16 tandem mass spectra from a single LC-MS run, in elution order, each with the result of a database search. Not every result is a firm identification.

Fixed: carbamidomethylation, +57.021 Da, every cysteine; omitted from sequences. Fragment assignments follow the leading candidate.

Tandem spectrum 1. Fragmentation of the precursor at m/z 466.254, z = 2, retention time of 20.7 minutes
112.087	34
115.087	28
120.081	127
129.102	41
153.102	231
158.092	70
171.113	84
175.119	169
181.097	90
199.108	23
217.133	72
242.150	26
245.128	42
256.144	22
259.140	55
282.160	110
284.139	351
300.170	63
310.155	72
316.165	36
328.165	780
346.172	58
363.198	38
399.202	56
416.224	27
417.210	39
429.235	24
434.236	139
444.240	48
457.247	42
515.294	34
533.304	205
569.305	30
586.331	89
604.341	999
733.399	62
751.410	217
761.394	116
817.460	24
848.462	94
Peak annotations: 175.119 y1; 363.198 y3; 434.236 y4; 533.304 y5; 604.341 y6; 751.410 y7; 848.462 y8; 181.097 b2; 328.165 b3; 399.202 b4; 569.305 b6; 158.092 y1-17; 259.140 y2-17; 346.172 y3-17; 416.224 y4-18; 417.210 y4-17; 515.294 y5-18; 586.331 y6-18; 733.399 y7-18; 310.155 b3-18; 153.102 a2; 300.170 a3; 457.247 parent-18^2+; 171.113 internal AV; 217.133 internal PF-28; 242.150 internal AVA; 245.128 internal PF; 316.165 internal PFA; 112.087 imm R-17; 120.081 imm F
ID: T(-h2o)PFAVASTR
Estimated probability: 90%
Protein: Alpha-1B-glycoprotein (A1bg, Q19LI2)
Species: Mus musculus
Neutral mass: 930.493 Da
Order not shown by the fragments: S7-T8

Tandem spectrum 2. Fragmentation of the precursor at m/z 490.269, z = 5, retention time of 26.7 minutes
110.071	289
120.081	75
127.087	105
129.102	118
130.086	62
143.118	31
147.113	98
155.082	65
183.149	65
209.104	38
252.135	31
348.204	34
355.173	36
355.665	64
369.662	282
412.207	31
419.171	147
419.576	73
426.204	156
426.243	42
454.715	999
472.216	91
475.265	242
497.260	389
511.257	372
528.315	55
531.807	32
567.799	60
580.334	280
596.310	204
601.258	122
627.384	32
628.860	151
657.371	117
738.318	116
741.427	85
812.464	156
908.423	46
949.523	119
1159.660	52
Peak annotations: 147.113 y1; 528.315 y5; 627.384 y6; 741.427 y7; 812.464 y8; 949.523 y9; 475.265 y9^2+; 531.807 y10^2+; 1159.660 y11; 580.334 y11^2+; 628.860 y12^2+; 419.576 y12^3+; 657.371 y13^2+; 472.216 b4; 601.258 b5; 738.318 b6; 369.662 b6^2+; 426.204 b7^2+; 908.423 b8; 454.715 b8^2+; 511.257 b9^2+; 567.799 b10^2+; 596.310 b11^2+; 129.102 y1-18; 130.086 y1-17; 127.087 internal GP-28; 155.082 internal GP; 209.104 internal HA; 252.135 internal GPP; 348.204 internal PIH; 110.071 imm H
ID: RAEDEHLGILGPPIHANVGD(-h2o)KVK
Estimated probability: 85%
Protein: Ceruloplasmin (Cp, Q61147)
Species: Mus musculus
Neutral mass: 2446.309 Da
Order not shown by the fragments: R1-D4, G19-V22

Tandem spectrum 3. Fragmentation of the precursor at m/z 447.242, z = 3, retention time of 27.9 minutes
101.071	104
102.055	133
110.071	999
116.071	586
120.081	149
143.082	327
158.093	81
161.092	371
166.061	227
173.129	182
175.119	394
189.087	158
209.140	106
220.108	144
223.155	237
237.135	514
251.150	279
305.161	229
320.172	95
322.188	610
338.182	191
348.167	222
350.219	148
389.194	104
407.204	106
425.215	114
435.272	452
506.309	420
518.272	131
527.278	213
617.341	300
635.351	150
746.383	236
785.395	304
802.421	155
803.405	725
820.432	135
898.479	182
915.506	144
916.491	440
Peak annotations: no ion series assigned
ID: none found
Neutral mass: 1338.704 Da

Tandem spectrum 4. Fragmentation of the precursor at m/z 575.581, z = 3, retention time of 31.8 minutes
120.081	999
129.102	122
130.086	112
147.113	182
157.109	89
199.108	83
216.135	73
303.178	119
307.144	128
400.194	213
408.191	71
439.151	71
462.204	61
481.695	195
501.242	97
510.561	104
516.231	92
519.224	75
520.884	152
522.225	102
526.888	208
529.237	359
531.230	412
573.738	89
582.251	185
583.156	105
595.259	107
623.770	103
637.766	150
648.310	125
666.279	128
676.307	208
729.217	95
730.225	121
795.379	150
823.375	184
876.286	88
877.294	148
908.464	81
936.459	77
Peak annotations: no ion series assigned
ID: unassigned
Neutral mass: 1723.721 Da

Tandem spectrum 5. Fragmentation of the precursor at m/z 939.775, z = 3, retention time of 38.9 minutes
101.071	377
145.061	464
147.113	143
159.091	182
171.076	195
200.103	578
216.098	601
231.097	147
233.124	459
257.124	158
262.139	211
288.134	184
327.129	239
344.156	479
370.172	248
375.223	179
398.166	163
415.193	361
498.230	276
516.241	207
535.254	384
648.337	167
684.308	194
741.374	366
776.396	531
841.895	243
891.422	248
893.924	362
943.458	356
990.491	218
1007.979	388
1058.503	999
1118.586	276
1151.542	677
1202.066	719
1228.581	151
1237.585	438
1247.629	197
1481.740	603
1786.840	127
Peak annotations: 147.113 y1; 262.139 y2; 375.223 y3; 535.254 y4; 648.337 y5; 776.396 y7; 891.422 y8; 990.491 y9; 1118.586 y10; 1247.629 y11; 1481.740 y13; 741.374 y13^2+; 1786.840 y15; 893.924 y15^2+; 943.458 y16^2+; 1007.979 y17^2+; 1058.503 y18^2+; 1151.542 y19^2+; 1202.066 y20^2+; 1237.585 y21^2+; 145.061 b2; 216.098 b3; 344.156 b4; 415.193 b5; 516.241 b6; 841.895 y14-17^2+; 1228.581 y21-18^2+; 327.129 b4-17; 398.166 b5-17; 498.230 b6-18; 684.308 b7-18; 200.103 internal AQ; 231.097 internal TE; 257.124 internal GAQ; 288.134 internal TW; 101.071 imm Q; 159.091 imm W
ID: SGAQATWTEVSW(diox)PHEKVDGALCLDK
Estimated probability: 90%
Protein: Hemopexin (Hpx, Q91X72)
Species: Mus musculus
Neutral mass: 2816.303 Da
Order not shown by the fragments: S1-G2, S11-W12, P13-H14, G19-A20

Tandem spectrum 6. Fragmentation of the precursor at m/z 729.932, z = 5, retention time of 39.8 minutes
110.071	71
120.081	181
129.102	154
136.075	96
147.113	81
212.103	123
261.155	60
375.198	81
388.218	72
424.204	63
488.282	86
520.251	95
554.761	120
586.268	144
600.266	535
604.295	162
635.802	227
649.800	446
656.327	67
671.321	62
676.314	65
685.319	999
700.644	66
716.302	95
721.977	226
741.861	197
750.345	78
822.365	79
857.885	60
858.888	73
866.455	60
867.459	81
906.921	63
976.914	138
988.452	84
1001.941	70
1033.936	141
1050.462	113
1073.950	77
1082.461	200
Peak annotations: 147.113 y1; 261.155 y2; 375.198 y3; 488.282 y4; 750.345 y6; 976.914 y17^2+; 1033.936 y18^2+; 1082.461 y19^2+; 721.977 y19^3+; 520.251 b9^2+; 600.266 b10^2+; 649.800 b11^2+; 685.319 b12^2+; 741.861 b13^2+; 822.365 b22^3+; 129.102 y1-18; 1050.462 y19-64^2+; 1073.950 y19-17^2+; 676.314 b12-18^2+; 1001.941 b19-17^2+; 212.103 internal PN; 110.071 imm H; 120.081 imm F
ID: ERFPSLHGDCVALPNGDD(-h2o)GECRGNLFM(ox)DINNK
Estimated probability: 15%
Lower-ranked matches: ERFPSLHGDCVALPNGD(-h2o)DGECRGNLFM(ox)DINNK (confidence 15%)
The peaks do not settle the modification site.
Neutral mass: 3644.624 Da

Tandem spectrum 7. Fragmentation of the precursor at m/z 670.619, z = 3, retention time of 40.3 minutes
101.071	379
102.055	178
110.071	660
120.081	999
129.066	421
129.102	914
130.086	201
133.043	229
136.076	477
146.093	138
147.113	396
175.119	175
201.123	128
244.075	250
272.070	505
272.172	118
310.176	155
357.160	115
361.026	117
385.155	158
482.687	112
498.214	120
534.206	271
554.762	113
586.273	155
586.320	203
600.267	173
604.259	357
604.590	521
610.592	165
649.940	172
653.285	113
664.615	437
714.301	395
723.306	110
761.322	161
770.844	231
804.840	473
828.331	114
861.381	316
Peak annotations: 310.176 y2; 653.285 y10^2+; 761.322 y12^2+; 804.840 y13^2+; 861.381 y14^2+; 272.070 b2-17; 385.155 b3-17; 101.071 a1; 664.615 parent-18^3+; 201.123 internal LS; 102.055 imm E; 110.071 imm H; 120.081 imm F; 133.043 imm C(cam); 136.076 imm Y
ID: QCLSSELLDACTFHKY and a calcium ion in place of two protons (+37.947 Da), position not fixed by the fragments
Estimated probability: 40%
Neutral mass: 2008.835 Da

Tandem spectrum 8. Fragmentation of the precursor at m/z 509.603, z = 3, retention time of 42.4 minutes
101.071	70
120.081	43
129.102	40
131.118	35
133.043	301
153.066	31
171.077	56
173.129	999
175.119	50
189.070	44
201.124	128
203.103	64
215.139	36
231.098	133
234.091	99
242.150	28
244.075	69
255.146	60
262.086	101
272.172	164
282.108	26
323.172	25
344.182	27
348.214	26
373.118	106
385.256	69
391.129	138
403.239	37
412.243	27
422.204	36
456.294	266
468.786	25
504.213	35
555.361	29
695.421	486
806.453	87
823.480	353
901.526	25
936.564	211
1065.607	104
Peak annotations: 175.119 y1; 272.172 y2; 385.256 y3; 456.294 y4; 555.361 y5; 695.421 y7; 348.214 y7^2+; 823.480 y8; 412.243 y8^2+; 936.564 y9; 468.786 y9^2+; 1065.607 y10; 201.124 b2; 255.146 y2-17; 806.453 y8-17; 403.239 y8-18^2+; 173.129 a2; 203.103 internal TE-28; 231.098 internal TE; 234.091 internal CT-28; 242.150 internal LQ; 244.075 internal CT-18; 262.086 internal CT; 344.182 internal TEL; 373.118 internal CTE-18; 391.129 internal CTE; 504.213 internal LCTE; 101.071 imm Q; 133.043 imm C(cam)
ID: SLCTELQGT(-h2o)VAIPR
Estimated probability: 90%
Protein: Mannose-binding protein A (Mbl1, P39039)
Species: Mus musculus
Neutral mass: 1525.787 Da
Order not shown by the fragments: S1-L2, C3-T4, G8-T9

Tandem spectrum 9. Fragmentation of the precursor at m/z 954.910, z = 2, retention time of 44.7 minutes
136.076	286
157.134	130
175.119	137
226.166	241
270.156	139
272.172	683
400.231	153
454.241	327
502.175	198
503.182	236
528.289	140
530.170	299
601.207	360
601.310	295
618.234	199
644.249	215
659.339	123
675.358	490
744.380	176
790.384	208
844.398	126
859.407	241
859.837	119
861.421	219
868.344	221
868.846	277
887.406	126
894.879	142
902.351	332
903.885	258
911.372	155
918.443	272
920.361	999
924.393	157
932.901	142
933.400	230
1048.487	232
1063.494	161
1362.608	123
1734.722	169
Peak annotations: 175.119 y1; 272.172 y2; 400.231 y3; 528.289 y4; 675.358 y5; 790.384 y6; 861.421 y7; 844.398 y7-17; 157.134 a2; 136.076 imm Y
ID: ALYQAEAFTADFQQPR with an iron(III) ion in place of three protons (+52.911 Da); the site is not settled
Estimated probability: 40%
Neutral mass: 1907.805 Da

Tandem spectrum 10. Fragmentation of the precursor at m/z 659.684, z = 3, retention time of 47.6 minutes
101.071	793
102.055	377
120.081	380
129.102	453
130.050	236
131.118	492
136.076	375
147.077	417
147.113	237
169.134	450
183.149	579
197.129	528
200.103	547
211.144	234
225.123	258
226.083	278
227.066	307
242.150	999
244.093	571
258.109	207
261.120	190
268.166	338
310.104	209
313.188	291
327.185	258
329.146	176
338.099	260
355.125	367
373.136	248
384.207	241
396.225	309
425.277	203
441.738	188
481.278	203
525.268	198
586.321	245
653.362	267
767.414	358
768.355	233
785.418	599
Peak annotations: 147.077 y1; 244.093 y2; 373.136 y3; 768.355 y7; 242.150 b2; 313.188 b3; 785.418 b8; 130.050 y1-17; 226.083 y2-18; 227.066 y2-17; 355.125 y3-18; 225.123 b2-17; 481.278 b5-18; 653.362 b7-18; 268.166 internal PVA; 329.146 internal AQE; 396.225 internal PVAQ; 425.277 internal PIIT; 525.268 internal PVAQE; 101.071 imm Q; 102.055 imm E
ID: IQASVATNPIITPVAQEN(-nh3)Q
Estimated probability: 40%
Neutral mass: 1976.030 Da

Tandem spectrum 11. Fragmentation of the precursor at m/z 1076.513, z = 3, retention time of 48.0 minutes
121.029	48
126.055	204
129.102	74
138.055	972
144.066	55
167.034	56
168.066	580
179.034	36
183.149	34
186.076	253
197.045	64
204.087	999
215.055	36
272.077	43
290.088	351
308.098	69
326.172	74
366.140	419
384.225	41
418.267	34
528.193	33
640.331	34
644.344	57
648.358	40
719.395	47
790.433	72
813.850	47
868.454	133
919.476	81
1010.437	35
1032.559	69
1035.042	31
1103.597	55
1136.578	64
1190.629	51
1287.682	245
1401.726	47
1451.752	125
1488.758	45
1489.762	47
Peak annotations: 418.267 y4; 648.358 y6; 719.395 y7; 790.433 y8; 919.476 y9; 1032.559 y10; 1103.597 y11; 1190.629 y12; 1287.682 y13; 644.344 y13^2+; 1401.726 y14; 1488.758 y15; 813.850 b14^2+; 129.102 y1-18; 1489.762 y15 isotope
ID: KTHTTCPDCPSP(ox)IDLSNPSALEAATESLAK
Estimated probability: 10%
Lower-ranked matches: KTHTTCPDCP(ox)SPIDLSNPSALEAATESLAK (confidence 10%); KTHTTCP(ox)DCPSPIDLSNPSALEAATESLAK (confidence 10%); KTH(ox)TTCPDCPSPIDLSNPSALEAATESLAK (confidence 10%)
The peaks do not settle the modification site.
Neutral mass: 3226.517 Da

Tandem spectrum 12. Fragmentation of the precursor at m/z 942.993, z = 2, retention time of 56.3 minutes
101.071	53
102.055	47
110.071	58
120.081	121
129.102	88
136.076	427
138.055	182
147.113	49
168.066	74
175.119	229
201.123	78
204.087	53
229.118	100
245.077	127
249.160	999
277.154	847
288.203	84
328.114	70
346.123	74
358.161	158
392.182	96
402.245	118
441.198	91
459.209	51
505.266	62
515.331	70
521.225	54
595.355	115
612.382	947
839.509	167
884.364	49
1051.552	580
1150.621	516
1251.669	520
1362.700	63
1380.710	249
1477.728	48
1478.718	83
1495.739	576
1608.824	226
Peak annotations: 175.119 y1; 288.203 y2; 402.245 y3; 515.331 y4; 612.382 y5; 839.509 y7; 1051.552 y9; 1150.621 y10; 1251.669 y11; 1380.710 y12; 1495.739 y13; 1608.824 y14; 277.154 b2; 505.266 b4; 595.355 y5-17; 1362.700 y12-18; 1477.728 y13-18; 1478.718 y13-17; 249.160 a2; 201.123 internal TV; 229.118 internal ID; 245.077 internal DE; 328.114 internal DET-18; 346.123 internal DET; 358.161 internal IDE; 392.182 internal YID; 459.209 internal IDET; 521.225 internal YIDE; 102.055 imm E; 136.076 imm Y
ID: LYIDETVN(-nh3)DNIPLNLR
Estimated probability: 70%
Neutral mass: 1883.971 Da

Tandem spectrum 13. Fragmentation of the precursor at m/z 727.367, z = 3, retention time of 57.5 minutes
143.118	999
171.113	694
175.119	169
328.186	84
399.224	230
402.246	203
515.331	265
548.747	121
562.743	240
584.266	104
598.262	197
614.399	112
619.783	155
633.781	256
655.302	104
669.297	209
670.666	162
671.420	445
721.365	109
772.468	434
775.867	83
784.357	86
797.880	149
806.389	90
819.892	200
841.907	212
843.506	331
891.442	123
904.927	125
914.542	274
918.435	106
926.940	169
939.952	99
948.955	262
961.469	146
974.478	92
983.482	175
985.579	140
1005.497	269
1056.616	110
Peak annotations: 175.119 y1; 402.246 y4; 515.331 y5; 614.399 y6; 671.420 y7; 772.468 y8; 843.506 y9; 914.542 y10; 985.579 y11; 1056.616 y12; 806.389 y17^2+; 841.907 y18^2+; 891.442 y19^2+; 948.955 y20^2+; 1005.497 y21^2+; 670.666 y21^3+; 171.113 b2; 399.224 b4; 797.880 y17-17^2+; 939.952 y20-18^2+; 143.118 a2; 721.365 parent-18^3+; 328.186 internal VLD
ID: AVLDVAETGTEAAAATGVIGGIR + a calcium ion in place of two protons (+37.947 Da) (site open)
Estimated probability: 90%
Protein: Serine protease inhibitor A3K (Serpina3k, P07759)
Species: Mus musculus
Neutral mass: 2179.079 Da

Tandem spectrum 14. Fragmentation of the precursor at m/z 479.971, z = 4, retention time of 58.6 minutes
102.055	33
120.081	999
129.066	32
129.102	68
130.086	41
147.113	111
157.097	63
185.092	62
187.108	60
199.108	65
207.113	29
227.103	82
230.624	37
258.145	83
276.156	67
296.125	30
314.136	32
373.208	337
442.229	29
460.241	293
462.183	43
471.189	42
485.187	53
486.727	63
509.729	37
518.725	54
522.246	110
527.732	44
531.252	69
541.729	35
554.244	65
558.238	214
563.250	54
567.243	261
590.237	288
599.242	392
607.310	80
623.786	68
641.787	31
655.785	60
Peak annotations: 147.113 y1; 276.156 y2; 373.208 y3; 187.108 y3^2+; 460.241 y4; 230.624 y4^2+; 607.310 y5; 129.102 y1-18; 130.086 y1-17; 258.145 y2-18; 442.229 y4-18; 102.055 a1; 157.097 internal SP-28; 185.092 internal SP; 199.108 internal PE-28; 227.103 internal PE; 296.125 internal SPE-18; 314.136 internal SPE; 120.081 imm F
ID: EQLQDM(ox)GLIDLFSPEK, carrying a calcium ion in place of two protons (+37.947 Da) at an undetermined site
Estimated probability: 40%
Neutral mass: 1915.855 Da

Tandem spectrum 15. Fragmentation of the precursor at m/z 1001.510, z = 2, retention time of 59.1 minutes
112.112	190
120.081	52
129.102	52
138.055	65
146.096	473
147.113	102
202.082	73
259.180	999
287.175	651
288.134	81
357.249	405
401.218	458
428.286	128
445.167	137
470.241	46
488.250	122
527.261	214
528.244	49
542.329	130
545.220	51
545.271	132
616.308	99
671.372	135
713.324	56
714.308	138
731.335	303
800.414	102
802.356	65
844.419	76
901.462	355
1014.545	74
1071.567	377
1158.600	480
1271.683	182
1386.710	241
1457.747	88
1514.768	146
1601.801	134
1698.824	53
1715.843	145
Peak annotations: 147.113 y1; 357.249 y3; 428.286 y4; 542.329 y5; 671.372 y6; 800.414 y7; 901.462 y8; 1014.545 y9; 1071.567 y10; 1158.600 y11; 1271.683 y12; 1386.710 y13; 1457.747 y14; 1514.768 y15; 1601.801 y16; 1715.843 y17; 287.175 b2; 401.218 b3; 488.250 b4; 545.271 b5; 616.308 b6; 731.335 b7; 844.419 b8; 129.102 y1-18; 1698.824 y17-17; 470.241 b4-18; 527.261 b5-18; 528.244 b5-17; 713.324 b7-18; 714.308 b7-17; 112.112 a1; 259.180 a2; 202.082 internal NS; 120.081 imm F
ID: (+26)-IFNSGADLSGITEENAPLK
Estimated probability: 45%
Neutral mass: 2001.005 Da

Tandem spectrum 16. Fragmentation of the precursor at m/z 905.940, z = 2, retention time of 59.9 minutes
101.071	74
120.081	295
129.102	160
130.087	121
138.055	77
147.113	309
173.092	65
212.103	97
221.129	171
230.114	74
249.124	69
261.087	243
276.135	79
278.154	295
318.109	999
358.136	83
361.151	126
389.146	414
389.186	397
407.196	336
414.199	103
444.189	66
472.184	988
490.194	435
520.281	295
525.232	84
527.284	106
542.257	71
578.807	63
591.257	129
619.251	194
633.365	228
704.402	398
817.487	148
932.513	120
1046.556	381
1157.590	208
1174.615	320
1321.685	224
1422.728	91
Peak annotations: 147.113 y1; 278.154 y2; 407.196 y3; 520.281 y4; 633.365 y5; 704.402 y6; 817.487 y7; 932.513 y8; 1046.556 y9; 1174.615 y10; 1321.685 y11; 1422.728 y12; 261.087 b2; 318.109 b3; 389.146 b4; 490.194 b5; 129.102 y1-18; 130.087 y1-17; 389.186 y3-18; 1157.590 y10-17; 578.807 y10-18^2+; 472.184 b5-18; 619.251 b6-18; 361.151 a4; 173.092 internal AT; 212.103 internal GAT-18; 221.129 internal TF-28; 230.114 internal GAT; 249.124 internal TF; 276.135 internal FQ; 358.136 internal QND; 414.199 internal NDIA; 101.071 imm Q; 120.081 imm F
ID: YN(-nh3)GATFQNDIALIEMK
Estimated probability: 75%
Neutral mass: 1809.865 Da

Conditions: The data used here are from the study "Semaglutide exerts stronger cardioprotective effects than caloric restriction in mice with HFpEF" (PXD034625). The biological material was derived from Mus musculus. Aged female mice were fed a high-fat diet with angiotensin II infusion to model HFpEF, then treated with semaglutide, vehicle or pair feeding, and compared with chow controls. Left ventricle and plasma proteomes were measured. Sample conditions: material: blood plasma. The sample was digested using trypsin. Fragmentation method: HCD.